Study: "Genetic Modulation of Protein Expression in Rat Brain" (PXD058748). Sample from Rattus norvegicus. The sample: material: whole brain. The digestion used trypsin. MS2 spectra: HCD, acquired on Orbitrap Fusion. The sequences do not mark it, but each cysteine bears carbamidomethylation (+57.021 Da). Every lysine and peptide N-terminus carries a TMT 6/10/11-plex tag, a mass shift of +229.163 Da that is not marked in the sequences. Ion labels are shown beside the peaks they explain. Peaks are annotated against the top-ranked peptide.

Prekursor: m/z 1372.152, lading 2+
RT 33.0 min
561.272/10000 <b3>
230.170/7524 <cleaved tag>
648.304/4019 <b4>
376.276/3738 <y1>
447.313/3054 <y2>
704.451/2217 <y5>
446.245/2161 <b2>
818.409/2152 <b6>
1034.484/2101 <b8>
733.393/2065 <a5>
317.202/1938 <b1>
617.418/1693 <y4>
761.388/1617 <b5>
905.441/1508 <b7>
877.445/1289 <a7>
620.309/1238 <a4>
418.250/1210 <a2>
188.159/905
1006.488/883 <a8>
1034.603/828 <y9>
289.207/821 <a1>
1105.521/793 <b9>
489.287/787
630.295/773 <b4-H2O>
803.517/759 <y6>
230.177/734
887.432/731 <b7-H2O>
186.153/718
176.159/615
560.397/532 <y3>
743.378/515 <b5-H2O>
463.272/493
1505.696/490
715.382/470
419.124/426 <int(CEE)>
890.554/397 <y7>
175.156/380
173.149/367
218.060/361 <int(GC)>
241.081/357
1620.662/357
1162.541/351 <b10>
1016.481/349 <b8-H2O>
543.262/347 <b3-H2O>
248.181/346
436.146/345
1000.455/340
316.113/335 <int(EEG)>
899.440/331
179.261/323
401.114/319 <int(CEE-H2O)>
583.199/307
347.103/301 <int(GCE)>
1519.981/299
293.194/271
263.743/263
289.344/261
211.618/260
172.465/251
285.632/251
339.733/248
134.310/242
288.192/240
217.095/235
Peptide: SEDSLGSEAGCEEEGSSVSGLAK (prob. 99%)
PTMs: only the fixed ones
Chemical formula: C105[13C]8H185N27[15N]2O47S
Explained intensity: 84%
Cleavages seen: 18 of 22
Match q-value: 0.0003